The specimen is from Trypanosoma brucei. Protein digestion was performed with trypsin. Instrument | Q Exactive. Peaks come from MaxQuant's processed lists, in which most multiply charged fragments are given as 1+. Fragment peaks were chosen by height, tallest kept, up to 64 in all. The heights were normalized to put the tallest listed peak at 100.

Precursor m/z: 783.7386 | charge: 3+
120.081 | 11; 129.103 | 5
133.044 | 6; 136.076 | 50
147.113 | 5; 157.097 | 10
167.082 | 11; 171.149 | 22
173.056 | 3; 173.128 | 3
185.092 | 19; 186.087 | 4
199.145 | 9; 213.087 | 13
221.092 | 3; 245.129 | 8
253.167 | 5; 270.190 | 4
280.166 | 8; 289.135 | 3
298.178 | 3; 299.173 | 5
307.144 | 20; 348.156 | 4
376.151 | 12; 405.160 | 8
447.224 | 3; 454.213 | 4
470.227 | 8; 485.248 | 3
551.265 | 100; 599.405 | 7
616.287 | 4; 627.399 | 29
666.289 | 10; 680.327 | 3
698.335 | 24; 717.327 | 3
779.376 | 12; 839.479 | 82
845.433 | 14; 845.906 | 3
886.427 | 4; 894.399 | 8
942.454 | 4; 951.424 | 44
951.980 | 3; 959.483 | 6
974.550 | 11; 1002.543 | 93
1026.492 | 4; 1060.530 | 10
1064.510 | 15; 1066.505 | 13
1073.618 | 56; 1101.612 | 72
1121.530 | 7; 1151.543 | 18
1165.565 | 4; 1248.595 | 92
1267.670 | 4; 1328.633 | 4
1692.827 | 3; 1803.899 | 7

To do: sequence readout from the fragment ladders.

Precursor m/z 783.7386, charge 3+, neutral mass 2348.194 Da.

y series, C-terminal end first, starting from the mass of water plus a proton (19.018):
y1 147.113: +128.095 = K
y2 307.144: +160.031 = C(+57.02)
y3 454.213: +147.069 = F
y4 551.265: +97.052 = P
y5 666.289: +115.024 = D
y6 779.376: +113.087 = L/I
y7 894.399: +115.023 = D
y8 951.424: +57.025 = G
y9 1064.510: +113.086 = L/I
y10 1151.543: +87.033 = S
y11 1248.595: +97.052 = P
From the last y ion to the intact peptide (MH+): 1100.61 = an unassigned stretch

Take a proton (1.007) as the start and read the b series from the N-terminus:
b2 270.190: +269.183 = a gap (could be L/I + R, in either order)
b(n) 627.399: +357.209 = an unassigned stretch
b(n) 839.479: +212.080 = a gap (could be D + P, in either order)
b(n) 1002.543: +163.064 = Y
b(n) 1101.612: +99.069 = V

These singly charged ions give only part of the sequence: [269.183 Da][357.209 Da][212.080 Da]YVPSLGDLDPFC(+57.02)K. L stands for leucine or isoleucine, which have the same mass.

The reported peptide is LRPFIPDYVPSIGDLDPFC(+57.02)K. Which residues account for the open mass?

Gap 269.183 -> LR (269.185)
Gap 357.209 -> PFI (357.205)
Gap 212.080 -> PD (212.080)
Peptide mass: 2348.187 Da (calculated).

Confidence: high
Marked peaks:
Imm-F 120.081
y1-H2O 129.103
Imm-C(cam) 133.044
Imm-Y 136.076
y1 147.113
internal-PS-CO 157.097
internal-PS-H2O 167.082
internal-GD 173.056
internal-PS 185.092
internal-PD 213.087
internal-PF 245.129
b2-NH3 253.167
b2 270.190
internal-PSI-H2O 280.166
y2-H2O 289.135
internal-PSI 298.178
y2 307.144
internal-PDY 376.151
internal-PFC(+57.02) 405.160
internal-YVPS 447.224
y3 454.213
internal-PSIGD 470.227
y4 551.265
a5 599.405
y11-NH3^2+ 616.287
b5 627.399
y5 666.289
y6 779.376
b7 839.479
y7 894.399
y8 951.424
a8 974.550
b8 1002.543
y9 1064.510
a9 1073.618
b9 1101.612
y10 1151.543
y11 1248.595